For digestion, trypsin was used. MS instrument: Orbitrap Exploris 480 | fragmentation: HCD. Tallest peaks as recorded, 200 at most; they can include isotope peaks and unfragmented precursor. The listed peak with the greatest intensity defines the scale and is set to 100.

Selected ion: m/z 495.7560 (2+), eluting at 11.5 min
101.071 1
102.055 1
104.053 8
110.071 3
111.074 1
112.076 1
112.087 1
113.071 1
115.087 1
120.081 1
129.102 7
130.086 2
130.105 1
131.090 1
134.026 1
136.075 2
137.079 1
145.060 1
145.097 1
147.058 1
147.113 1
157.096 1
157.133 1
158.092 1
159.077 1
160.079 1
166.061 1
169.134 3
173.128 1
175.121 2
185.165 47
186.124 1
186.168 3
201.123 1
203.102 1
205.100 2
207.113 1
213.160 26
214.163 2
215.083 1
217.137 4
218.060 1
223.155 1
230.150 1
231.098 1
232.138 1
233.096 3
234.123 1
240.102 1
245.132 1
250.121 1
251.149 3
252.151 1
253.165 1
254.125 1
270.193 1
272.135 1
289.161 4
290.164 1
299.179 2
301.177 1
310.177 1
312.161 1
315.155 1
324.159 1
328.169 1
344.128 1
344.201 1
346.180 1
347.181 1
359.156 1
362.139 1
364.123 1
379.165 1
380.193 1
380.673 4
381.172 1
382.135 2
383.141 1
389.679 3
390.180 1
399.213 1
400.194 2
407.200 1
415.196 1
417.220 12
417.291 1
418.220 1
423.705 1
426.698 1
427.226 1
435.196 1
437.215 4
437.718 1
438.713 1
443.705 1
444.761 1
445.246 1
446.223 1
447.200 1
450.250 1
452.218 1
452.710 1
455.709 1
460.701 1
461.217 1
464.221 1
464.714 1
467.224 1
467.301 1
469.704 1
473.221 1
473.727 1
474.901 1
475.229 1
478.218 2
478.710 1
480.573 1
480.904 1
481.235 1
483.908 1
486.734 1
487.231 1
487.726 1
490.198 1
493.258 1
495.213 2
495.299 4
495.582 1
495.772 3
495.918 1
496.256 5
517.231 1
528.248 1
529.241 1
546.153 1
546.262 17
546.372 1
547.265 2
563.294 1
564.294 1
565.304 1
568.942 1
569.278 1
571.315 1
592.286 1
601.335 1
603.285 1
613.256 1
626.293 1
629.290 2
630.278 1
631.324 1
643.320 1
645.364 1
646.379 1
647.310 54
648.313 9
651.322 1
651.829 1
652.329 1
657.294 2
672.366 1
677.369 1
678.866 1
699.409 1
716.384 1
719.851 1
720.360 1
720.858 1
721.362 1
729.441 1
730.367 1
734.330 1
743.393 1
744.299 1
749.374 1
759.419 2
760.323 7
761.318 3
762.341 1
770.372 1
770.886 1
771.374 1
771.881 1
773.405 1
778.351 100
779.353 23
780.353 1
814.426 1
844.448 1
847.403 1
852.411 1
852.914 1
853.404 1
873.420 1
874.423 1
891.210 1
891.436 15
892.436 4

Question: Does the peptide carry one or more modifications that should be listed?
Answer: Nope.

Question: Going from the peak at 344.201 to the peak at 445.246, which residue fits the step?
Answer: For a gap of 101.045, the match is threonine (T), with residue mass 101.048.

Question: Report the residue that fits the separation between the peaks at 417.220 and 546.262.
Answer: The residue mass of glutamate (E) is 129.043, which matches the gap of 129.042.

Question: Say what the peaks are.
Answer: y7 = 778.351, y6 = 647.310, a2 = 185.165, b2 = 213.160, y7 iso1 = 779.353, y5 = 546.262, y8 = 891.436, y4 = 417.220, y6 iso1 = 648.313, imm(M) = 104.053, y3 = 289.161, y8-18^2+ = 437.215, y7-18^2+ = 380.673, y8 iso1 = 892.436, int(LM-28) = 217.137, y7^2+ = 389.679, a2 iso1 = 186.168, int(MT) = 233.096, int(MT-28) = 205.100, y1 = 175.121, b2 iso1 = 214.163, y5 iso1 = 547.265, y4-17 = 400.194, y8-18^2+ iso1 = 437.718, y6-17 = 630.278, int(LM) = 245.132, b3 = 344.201, y5-18 = 528.248, y4 iso1 = 418.220, y8-18 = 873.420, y6^2+ = 324.159, int(MTE-18) = 344.128, y1-17 = 158.092, y5-17 = 529.241, y7^2+ iso1 = 390.180, int(MT-18) = 215.083, int(TEQ) = 359.156, y4-18 = 399.213, int(TE-28) = 203.102, imm(Q) = 101.071, int(TE) = 231.098, y7-18^2+ iso1 = 381.172, y8^2+ = 446.223, y3-17 = 272.135, int(MTEQ) = 490.198, imm(E) = 102.055, int(MTE) = 362.139, y6-18^2+ = 315.155, int(LMT) = 346.180, b4 = 445.246, y8-18 iso1 = 874.423, imm(R-17) = 112.087, y3 iso1 = 290.164, y7 iso2 = 780.353, int(LMT-18) = 328.169, y2 = 232.138

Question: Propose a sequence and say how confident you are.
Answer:
  VLMTEQGGR (confidence 0.99)